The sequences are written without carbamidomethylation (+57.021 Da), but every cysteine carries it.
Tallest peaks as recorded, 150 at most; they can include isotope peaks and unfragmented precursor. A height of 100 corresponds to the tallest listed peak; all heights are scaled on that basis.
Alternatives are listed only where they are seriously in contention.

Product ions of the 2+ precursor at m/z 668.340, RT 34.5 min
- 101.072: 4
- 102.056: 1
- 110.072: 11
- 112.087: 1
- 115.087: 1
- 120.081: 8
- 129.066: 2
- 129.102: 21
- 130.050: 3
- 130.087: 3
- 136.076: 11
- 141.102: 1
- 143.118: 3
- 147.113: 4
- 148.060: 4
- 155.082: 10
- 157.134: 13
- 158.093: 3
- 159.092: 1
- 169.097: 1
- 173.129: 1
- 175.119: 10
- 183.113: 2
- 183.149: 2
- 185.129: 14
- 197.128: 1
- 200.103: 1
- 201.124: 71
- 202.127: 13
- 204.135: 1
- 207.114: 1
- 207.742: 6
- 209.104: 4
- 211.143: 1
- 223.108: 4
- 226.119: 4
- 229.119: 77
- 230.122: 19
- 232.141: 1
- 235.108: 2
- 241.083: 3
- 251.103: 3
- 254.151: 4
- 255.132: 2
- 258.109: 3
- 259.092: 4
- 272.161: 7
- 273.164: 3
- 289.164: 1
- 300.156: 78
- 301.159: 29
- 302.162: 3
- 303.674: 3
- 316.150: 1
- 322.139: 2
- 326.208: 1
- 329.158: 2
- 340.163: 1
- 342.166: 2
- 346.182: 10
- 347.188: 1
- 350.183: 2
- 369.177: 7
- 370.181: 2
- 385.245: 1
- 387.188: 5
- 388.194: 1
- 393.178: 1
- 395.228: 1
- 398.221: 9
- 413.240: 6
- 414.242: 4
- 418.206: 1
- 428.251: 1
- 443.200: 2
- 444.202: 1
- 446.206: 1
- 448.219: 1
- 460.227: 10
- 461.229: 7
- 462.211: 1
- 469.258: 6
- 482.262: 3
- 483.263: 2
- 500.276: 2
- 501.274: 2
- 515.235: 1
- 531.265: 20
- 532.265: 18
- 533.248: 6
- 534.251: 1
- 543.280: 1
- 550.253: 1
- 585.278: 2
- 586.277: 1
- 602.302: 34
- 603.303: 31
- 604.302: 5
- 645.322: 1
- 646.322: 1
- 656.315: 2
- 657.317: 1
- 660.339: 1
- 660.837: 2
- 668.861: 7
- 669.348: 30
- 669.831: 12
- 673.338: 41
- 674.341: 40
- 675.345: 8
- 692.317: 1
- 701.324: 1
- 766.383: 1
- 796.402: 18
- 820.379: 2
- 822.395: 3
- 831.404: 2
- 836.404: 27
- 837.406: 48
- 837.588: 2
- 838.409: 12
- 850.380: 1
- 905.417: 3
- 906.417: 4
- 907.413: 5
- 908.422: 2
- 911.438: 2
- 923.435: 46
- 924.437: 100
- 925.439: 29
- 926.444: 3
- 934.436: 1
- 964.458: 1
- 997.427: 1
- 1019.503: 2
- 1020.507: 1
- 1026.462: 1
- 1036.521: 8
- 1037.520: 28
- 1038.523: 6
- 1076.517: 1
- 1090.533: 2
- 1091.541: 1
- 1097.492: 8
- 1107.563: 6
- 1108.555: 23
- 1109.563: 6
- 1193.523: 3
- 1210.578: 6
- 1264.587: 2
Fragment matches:
* 175.12 = y1 +R
* 232.14 = y2 +G
* 289.16 = y3 +G
* 346.18 = y4 +G
* 460.23 = y5 +N
* 531.27 = y6 +A
* 602.30 = y7 +A
* 673.34 = y8 +A
* 836.40 = y9 +Y
* 923.44 = y10 +S
* 1036.52 = y11 +L
* 1107.56 = y12 +A
* 229.12 = b2 +DI
* 300.16 = b3 +A
* 413.24 = b4 +L
* 500.28 = b5 +S
* 158.09 = y1-NH3
* 329.16 = y4-NH3
* 443.20 = y5-NH3
* 585.28 = y7-NH3
* 656.32 = y8-NH3
* 905.42 = y10-H2O
* 1090.53 = y12-NH3
* 395.23 = b4-H2O
* 482.26 = b5-H2O
* 645.32 = b6-H2O
* 201.12 = a2
* 272.16 = a3
* 385.25 = a4
* 157.13 = int. IA-CO
* 185.13 = int. IA
* 207.11 = int. YA-CO
* 223.11 = int. SY-CO
* 235.11 = int. YA
* 251.10 = int. SY
* 322.14 = int. SYA
* 393.18 = int. SYAA
* 112.09 = imm(R-NH3)
* 136.08 = imm(Y)
* 202.13 = a2 isotope
* 230.12 = b2 isotope
* 273.16 = a3 isotope
* 301.16 = b3 isotope
* 302.16 = b3 2nd isotope
* 347.19 = y4 isotope
* 483.26 = b5-H2O isotope
* 586.28 = y7-NH3 isotope
* 1091.54 = y12-NH3 isotope
Best hit: DIALSYAAANGGGR (confidence 99%)
Elemental formula: C56H90N18O20 | Calculated monoisotopic mass: 1334.6579 Da | Explained intensity: 47%

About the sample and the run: Species sampled: Burkholderia sp. H5.7(2011). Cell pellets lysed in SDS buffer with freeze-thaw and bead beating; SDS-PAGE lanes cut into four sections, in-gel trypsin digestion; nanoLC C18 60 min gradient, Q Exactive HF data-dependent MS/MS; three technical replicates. Recorded for this sample: strain: SRS-46; genome: SAMN08567954; material: cells; treatment: uranyl nitrate; dose: 1000 µM uranium; time: 1 day; medium: 4 M medium with 0.04% yeast extract. The digest was prepared with trypsin.